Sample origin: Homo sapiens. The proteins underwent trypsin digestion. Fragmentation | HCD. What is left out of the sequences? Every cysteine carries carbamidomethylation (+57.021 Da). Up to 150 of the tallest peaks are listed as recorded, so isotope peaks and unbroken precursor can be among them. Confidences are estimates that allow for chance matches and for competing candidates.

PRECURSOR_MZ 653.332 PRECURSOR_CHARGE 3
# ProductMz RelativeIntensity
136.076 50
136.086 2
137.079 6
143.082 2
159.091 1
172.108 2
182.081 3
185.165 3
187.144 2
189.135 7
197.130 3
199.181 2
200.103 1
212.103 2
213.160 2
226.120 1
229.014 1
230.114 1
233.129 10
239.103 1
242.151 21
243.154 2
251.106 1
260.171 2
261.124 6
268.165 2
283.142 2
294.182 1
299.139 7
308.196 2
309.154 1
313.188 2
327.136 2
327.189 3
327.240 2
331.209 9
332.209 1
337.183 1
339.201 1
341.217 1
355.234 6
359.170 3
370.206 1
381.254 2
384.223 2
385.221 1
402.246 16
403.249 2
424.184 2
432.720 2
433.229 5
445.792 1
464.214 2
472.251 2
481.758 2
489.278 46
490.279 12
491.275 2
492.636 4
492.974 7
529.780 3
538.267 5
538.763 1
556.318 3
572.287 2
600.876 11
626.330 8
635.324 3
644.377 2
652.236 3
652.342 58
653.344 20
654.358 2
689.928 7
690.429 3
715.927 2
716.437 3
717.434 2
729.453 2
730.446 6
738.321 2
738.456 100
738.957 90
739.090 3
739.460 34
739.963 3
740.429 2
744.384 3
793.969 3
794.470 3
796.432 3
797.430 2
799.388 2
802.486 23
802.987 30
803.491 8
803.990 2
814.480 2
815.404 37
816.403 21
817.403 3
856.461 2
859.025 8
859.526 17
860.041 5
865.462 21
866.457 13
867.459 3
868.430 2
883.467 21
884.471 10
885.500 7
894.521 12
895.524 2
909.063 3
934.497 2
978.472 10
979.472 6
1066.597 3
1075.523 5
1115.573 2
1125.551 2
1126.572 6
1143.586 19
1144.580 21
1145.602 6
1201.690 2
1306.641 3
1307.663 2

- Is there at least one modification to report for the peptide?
  Modified: yes (methylation on R18).

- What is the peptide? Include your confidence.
  FPNPGLLGSPYYYSAAAR(me), firm, 99%

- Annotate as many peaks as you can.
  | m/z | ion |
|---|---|
| 136.08 | Y immonium |
| 137.08 | Y immonium+i |
| 172.11 | y1-NH3 |
| 189.14 | y1 |
| 212.10 | internal-SAA-H2O |
| 230.11 | internal-SAA |
| 260.17 | y2 |
| 268.17 | internal-PGL |
| 309.15 | internal-PNP |
| 331.21 | y3 |
| 341.22 | internal-GLLG |
| 359.17 | b3 |
| 385.22 | y4-NH3 |
| 402.25 | y4 |
| 403.25 | y4+i |
| 424.18 | internal-PYY |
| 472.25 | y5-NH3 |
| 489.28 | y5 |
| 490.28 | y5+i |
| 538.27 | y9²⁺ |
| 626.33 | b6 |
| 635.32 | y6-NH3 |
| 796.43 | b8 |
| 797.43 | b8+i |
| 815.40 | y7 |
| 816.40 | y7+i |
| 817.40 | y7+2i |
| 865.46 | b9-H2O |
| 883.47 | b9 |
| 884.47 | b9+i |
| 978.47 | y8 |
| 979.47 | y8+i |
| 1075.52 | y9 |
| 1126.57 | b11-NH3 |
| 1143.59 | b11 |
| 1144.58 | b11+i |
| 1306.64 | b12 |

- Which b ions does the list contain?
  b3, b6, b8, b9, b11 and b12.

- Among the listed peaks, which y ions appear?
  y1, y2, y3, y4, y5, y7, y8 and y9.